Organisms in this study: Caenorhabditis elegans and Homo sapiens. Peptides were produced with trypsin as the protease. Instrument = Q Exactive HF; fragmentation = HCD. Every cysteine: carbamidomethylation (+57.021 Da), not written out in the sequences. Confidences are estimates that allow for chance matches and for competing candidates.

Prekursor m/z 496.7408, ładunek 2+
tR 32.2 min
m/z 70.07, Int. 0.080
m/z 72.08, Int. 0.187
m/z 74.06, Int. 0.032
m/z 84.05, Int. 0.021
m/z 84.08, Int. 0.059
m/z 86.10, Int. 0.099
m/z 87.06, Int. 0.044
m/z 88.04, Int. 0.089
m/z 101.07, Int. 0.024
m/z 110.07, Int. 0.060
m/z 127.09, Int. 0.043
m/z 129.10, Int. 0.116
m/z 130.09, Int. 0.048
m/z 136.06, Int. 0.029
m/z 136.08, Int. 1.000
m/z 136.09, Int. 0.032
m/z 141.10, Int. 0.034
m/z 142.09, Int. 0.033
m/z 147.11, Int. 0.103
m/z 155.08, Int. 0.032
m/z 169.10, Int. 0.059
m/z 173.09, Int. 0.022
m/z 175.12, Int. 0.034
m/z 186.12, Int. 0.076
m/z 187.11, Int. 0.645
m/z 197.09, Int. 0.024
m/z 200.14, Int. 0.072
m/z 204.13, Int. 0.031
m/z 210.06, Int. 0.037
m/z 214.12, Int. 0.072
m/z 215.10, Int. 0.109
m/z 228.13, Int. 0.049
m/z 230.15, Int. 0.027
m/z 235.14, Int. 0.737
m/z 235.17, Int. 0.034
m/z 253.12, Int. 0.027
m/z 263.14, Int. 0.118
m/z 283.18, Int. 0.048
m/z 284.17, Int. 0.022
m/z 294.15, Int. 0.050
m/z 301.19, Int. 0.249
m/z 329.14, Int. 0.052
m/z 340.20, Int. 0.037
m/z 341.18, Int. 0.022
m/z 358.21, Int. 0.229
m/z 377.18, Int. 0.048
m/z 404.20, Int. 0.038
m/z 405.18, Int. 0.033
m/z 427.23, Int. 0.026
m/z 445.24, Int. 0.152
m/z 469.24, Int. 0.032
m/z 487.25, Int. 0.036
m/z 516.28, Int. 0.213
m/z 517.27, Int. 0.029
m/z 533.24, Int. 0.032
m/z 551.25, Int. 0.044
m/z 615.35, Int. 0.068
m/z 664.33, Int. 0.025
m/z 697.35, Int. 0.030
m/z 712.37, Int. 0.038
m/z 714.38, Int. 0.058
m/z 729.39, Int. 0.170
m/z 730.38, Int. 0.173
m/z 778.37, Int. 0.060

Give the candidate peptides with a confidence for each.
DVNLEQM(+15.99)K (99%)

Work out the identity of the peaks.
72.08 imm V; 84.05 imm E-H2O; 84.08 imm K-NH3; 86.10 imm L/I; 87.06 imm N; 88.04 a1; 101.07 imm Q; 129.10 y1-H2O; 130.09 y1-NH3; 147.11 y1; 187.11 a2; 197.09 b2-H2O; 215.10 b2; 230.15 y2-CH4SO; 294.15 y2; 329.14 b3; 404.20 y3-H2O; 405.18 y3-NH3; 487.25 y4-CH4SO; 533.24 y4-H2O; 551.25 y4; 664.33 y5; 714.38 y6-CH4SO; 778.37 y6
Apparently also in the isolation window: YVNVASGPGK, charge 2, m/z 496.26; its peaks: 204.13 y2; 263.14 b2; 301.19 y3; 358.21 y4; 377.18 b3; 445.24 y5; 516.28 y6; 615.35 y7; 729.39 y8